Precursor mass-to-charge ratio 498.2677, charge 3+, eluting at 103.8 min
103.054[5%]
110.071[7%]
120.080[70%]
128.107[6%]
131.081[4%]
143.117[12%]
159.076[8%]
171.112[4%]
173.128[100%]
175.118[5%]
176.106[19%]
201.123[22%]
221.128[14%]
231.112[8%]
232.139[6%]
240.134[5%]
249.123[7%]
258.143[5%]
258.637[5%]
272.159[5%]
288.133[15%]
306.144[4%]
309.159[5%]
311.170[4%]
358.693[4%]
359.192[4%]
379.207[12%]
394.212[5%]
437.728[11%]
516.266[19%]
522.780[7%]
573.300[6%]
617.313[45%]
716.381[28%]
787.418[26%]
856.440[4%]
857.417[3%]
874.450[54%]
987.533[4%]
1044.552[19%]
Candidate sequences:
1. SLFTGLSAVTHFGR - 0.99
Mods: none
Chemical formula: C68H105N19O19
Calculated monoisotopic mass: 1491.7834 Da
Mass error: -1.4 ppm
Share of listed intensity explained: 94%
Bonds covered: 12 of 13
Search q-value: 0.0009
Measured neutral mass: 1491.781 Da
Residues the ladder does not order: S1-L2
Fragment ions:
- y1, 175.118
- y2, 232.139
- y3, 379.207
- y4, 516.266
- y4++, 258.637
- y5, 617.313
- y5++, 309.159
- y6, 716.381
- y6++, 358.693
- y7, 787.418
- y7++, 394.212
- y8, 874.450
- y8++, 437.728
- y9, 987.533
- y10, 1044.552
- y10++, 522.780
- y11++, 573.300
- b2, 201.123
- y8-H2O, 856.440
- y8-NH3, 857.417
- a2, 173.128
- internal TG-CO, 131.081
- internal GL-CO, 143.117
- internal TG, 159.076
- internal GL, 171.112
- internal FT-CO, 221.128
- internal FT-H2O, 231.112
- internal GLS-H2O, 240.134
- internal FT, 249.123
- internal GLS, 258.143
- internal TGL, 272.159
- internal FTG-H2O, 288.133
- internal FTG, 306.144
- internal TGLS, 359.192
- H immonium, 110.071
- F immonium, 120.080

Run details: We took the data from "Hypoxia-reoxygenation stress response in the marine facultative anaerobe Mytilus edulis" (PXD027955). The sample was sourced from Mytilus edulis. Sample conditions: material: digestive gland mitochondria; extract: phosphoprotein enrichment; treatment: hypoxia-reoxygenation (10 min anoxia, 15 min reoxygenation). For digestion, trypsin was used. The experiment used Q Exactive as its mass spectrometer.